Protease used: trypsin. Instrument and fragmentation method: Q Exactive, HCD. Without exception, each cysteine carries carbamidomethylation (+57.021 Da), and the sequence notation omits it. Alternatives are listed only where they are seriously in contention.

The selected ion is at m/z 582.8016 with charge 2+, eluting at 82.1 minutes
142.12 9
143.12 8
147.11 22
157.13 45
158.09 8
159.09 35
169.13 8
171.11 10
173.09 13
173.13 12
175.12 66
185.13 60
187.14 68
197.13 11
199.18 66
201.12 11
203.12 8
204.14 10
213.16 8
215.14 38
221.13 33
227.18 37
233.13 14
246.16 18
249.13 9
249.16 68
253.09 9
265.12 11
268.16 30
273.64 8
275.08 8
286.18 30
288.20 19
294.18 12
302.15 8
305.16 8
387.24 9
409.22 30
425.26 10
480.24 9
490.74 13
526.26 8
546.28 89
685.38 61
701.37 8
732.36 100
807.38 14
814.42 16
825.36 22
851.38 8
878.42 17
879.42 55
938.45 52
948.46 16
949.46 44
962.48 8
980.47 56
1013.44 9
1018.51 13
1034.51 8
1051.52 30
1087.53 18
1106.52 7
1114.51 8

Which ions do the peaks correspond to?
- a2, 157.13
- y1-NH3, 158.09
- imm(W), 159.09
- internal AT, 173.09
- y1, 175.12
- b2, 185.13
- y2, 246.16
- b3-H2O, 268.16
- y4^2, 273.64
- b3, 286.18
- y3, 409.22
- y7^2, 490.74
- y8^2, 526.26
- y4, 546.28
- y5, 732.36
- y6, 879.42
- y7, 980.47
- y8, 1051.52

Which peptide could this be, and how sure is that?
LATFWHYAR, 0.99

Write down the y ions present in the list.
y1, y2, y3, y4, y5, y6, y7 and y8.

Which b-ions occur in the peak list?
b2 and b3.

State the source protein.
ATP synthase F(0) complex subunit g, mitochondrial (Atp5mg, Q6PDU7), residues 27 to 35.

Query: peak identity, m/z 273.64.
Assignment for m/z 273.64: y4^2, i.e. the last 4 residues (HYAR), charge 2+.